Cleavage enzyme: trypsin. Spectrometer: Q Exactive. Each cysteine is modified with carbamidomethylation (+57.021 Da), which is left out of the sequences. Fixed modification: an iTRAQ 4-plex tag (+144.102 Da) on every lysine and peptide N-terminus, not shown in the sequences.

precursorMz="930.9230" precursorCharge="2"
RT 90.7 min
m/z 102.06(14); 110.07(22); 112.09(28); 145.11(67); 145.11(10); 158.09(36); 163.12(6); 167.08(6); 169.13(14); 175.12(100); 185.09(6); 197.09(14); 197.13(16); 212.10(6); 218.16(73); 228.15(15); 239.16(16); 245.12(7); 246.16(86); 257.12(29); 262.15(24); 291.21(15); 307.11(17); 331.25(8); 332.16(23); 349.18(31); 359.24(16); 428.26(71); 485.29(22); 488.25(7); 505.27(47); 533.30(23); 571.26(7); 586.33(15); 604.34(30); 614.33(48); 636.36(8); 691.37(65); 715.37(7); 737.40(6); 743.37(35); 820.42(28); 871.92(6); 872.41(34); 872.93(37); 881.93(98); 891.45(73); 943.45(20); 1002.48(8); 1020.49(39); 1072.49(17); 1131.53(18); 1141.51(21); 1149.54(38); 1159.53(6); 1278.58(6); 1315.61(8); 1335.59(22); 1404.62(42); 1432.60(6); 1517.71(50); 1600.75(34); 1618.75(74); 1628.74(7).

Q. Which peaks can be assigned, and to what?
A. 175.12 y1, 262.15 y2, 349.18 y3, 505.27 y5, 604.34 y6, 691.37 y7, 820.42 y8, 891.45 y9, 1020.49 y10, 1149.54 y11, 1278.58 y12, 1335.59 y13, 246.16 b1, 359.24 b2, 158.09 y1-NH3, 245.12 y2-NH3, 332.16 y3-NH3, 488.25 y5-NH3, 586.33 y6-H2O, 1002.48 y10-H2O, 1131.53 y11-H2O, 1404.62 y14-H3PO4, 1517.71 y15-H3PO4, 428.26 b3-H3PO4, 485.29 b4-H3PO4, 614.33 b5-H3PO4, 743.37 b6-H3PO4, 872.41 b7-H3PO4, 943.45 b8-H3PO4, 1072.49 b9-H3PO4, 1159.53 b10-H3PO4, 1315.61 b12-H3PO4, 218.16 a1, 331.25 a2, 881.93 precursor-H3PO4++, 102.06 immonium E, 112.09 immonium R-NH3, 145.11 cleaved tag

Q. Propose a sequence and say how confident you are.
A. TLS(+79.97)GEEEAESVGVSSR - 0.99

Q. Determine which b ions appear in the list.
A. b1 and b2.

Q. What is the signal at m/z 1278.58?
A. m/z 1278.58 = y12; the last 12 residues (EEEAESVGVSSR), charge 1+.

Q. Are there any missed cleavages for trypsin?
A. No missed cleavages.

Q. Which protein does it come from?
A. BLOC-1-related complex subunit 6 (Borcs6, Q9D6W8), residues 41 to 56.